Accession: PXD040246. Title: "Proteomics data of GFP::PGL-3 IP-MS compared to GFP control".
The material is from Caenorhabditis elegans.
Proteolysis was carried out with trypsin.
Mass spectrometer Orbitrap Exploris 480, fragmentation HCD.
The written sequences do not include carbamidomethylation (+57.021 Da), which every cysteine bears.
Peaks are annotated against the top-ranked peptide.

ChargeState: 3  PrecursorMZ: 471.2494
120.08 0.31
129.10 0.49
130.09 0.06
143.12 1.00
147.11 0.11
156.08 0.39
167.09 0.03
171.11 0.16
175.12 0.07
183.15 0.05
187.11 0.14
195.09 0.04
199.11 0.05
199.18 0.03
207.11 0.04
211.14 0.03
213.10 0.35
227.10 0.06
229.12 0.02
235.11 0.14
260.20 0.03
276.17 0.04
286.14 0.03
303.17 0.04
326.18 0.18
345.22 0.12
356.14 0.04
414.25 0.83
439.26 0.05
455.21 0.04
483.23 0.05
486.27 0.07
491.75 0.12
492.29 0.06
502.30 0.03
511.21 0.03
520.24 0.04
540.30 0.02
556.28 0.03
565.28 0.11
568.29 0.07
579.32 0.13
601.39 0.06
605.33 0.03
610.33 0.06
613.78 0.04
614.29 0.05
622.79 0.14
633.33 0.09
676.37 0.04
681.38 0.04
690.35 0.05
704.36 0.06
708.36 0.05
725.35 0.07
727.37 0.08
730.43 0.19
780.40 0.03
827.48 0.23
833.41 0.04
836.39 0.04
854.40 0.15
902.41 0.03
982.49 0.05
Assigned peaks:
b2-NH3 2+ 120.08
y1 175.12
y3 345.22
b4 486.27
y4 492.29
y5 579.32
a5 605.33
b5 633.33
a6 676.37
y6-H2O 690.35
b6 704.36
y6 708.36
b7 833.41
b8-H2O 902.41
Candidate: VRETFAESFGIR (prob. 0.90)
Mods: none; Formula: C63H98N18O19; Explained intensity: 16%; Bonds covered: 7 of 11; Protein's organism: Caenorhabditis elegans; Measured neutral mass: 1410.726 Da; Stretches of unproven order: V1-T4, G10-I11